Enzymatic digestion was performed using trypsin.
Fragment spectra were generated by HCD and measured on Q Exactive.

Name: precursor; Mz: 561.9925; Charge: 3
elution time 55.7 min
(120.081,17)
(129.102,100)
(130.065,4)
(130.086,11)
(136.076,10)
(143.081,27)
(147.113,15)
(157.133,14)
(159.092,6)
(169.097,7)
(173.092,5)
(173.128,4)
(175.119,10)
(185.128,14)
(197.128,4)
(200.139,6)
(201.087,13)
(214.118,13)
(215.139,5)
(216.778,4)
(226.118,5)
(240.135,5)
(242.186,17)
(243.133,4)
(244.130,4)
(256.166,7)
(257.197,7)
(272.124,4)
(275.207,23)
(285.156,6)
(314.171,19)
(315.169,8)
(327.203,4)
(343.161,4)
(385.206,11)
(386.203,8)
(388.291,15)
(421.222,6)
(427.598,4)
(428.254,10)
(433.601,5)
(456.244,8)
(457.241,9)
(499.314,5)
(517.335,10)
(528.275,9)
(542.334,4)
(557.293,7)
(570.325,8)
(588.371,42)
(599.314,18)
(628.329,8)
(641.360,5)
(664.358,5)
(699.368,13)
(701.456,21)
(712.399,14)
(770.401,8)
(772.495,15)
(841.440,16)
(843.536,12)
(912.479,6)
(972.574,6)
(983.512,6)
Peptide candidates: {"AAAAKDALEAAIAEIKK": 0.99}
Modified residues: none
Calculated mass: 1682.9567 Da
Mass error: -0.6 ppm
Matched intensity: 75%
Ion assignments:
y1-H2O	129.102
y1-NH3	130.086
b2	143.081
y1	147.113
internal AL-CO	157.133
internal EA-CO	173.092
internal AL	185.128
internal AK	200.139
internal EA	201.087
b3	214.118
internal LE-CO	215.139
internal IK	242.186
internal LE	243.133
internal KD	244.130
internal AAI	256.166
y2-H2O	257.197
internal EAA	272.124
y2	275.207
b4	285.156
internal ALE	314.171
internal AKD	315.169
internal AAIA	327.203
internal ALEA	385.206
internal AAKD	386.203
y3	388.291
b9++	421.222
y4	517.335
b6	528.275
y5	588.371
b7	599.314
y6	701.456
b8	712.399
y7	772.495
b9	841.440
y8	843.536
b10	912.479
y9	972.574
b11	983.512